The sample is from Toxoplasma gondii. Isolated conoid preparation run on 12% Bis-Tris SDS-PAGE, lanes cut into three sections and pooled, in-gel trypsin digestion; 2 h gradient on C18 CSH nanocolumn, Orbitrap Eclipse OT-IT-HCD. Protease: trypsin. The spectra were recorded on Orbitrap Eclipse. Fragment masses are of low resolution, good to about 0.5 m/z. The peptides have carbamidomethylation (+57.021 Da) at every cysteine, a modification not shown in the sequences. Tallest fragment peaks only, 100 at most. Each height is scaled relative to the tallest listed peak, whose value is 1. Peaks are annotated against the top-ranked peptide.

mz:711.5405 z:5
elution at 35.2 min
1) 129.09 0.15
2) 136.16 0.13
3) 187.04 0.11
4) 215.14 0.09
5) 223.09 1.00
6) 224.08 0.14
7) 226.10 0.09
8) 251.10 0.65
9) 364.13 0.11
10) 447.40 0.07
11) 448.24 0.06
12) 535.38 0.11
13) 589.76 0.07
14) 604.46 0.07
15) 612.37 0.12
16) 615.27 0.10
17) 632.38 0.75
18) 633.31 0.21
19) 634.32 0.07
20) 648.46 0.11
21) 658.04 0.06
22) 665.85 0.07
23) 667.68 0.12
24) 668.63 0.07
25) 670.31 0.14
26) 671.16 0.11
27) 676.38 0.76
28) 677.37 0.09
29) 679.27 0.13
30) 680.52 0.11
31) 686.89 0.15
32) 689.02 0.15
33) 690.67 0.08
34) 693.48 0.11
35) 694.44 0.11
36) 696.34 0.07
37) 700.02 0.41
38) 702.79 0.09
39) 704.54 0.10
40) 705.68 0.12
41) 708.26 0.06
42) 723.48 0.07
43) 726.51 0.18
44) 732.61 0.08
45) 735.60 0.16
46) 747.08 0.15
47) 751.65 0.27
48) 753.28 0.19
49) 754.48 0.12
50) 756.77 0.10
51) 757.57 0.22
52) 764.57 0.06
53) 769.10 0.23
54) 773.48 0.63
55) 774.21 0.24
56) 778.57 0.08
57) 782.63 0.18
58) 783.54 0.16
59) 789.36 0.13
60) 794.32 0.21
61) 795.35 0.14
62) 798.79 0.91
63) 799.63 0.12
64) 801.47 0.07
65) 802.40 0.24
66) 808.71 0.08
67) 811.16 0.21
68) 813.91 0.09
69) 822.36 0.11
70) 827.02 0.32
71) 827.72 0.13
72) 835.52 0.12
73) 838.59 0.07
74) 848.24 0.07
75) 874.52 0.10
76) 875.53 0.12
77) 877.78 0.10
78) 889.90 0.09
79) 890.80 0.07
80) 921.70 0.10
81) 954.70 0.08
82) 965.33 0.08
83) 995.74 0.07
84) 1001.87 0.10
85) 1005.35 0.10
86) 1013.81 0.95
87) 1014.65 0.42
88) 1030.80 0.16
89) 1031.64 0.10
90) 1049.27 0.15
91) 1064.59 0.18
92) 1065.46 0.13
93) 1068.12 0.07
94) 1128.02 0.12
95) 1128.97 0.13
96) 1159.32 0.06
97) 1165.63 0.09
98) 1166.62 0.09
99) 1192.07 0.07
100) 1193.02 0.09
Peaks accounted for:
- 535.38: y5
- 632.38: y6
- 874.52: y8
- 921.70: y17^2+
- 965.33: y18^2+
- 1013.81: y19^2+
- 676.38: y19^3+
- 1049.27: y20^2+
- 700.02: y20^3+
- 1128.02: y22^2+
- 1192.07: y23^2+
- 251.10: b2
- 364.13: b3
- 215.14: y2-NH3
- 223.09: a2
- 708.26: precursor-H2O^5+
- 136.16: Y immonium
- 633.31: y6 13C
Potential peptides:
- SYLTSTSM(ox)HFQSAAPSSQNRPGSLQNKPSESGR (confidence 0.99)
Mods: oxidation on M8
Theoretical neutral mass: 3552.6652 Da
Mass error: +0.3 ppm
Intensity explained: 34%
Cleavages seen: 11 of 32
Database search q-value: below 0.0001
Source protein: Omega secalin, putative (TGME49_231960, S8EZU9)
Position in protein: 1315-1347
Protein's organism: Toxoplasma gondii
Order not fixed by the main ion series: S1-Y2, T4-F10, S12-A13, S17-Q25, N26-K27, S29-R33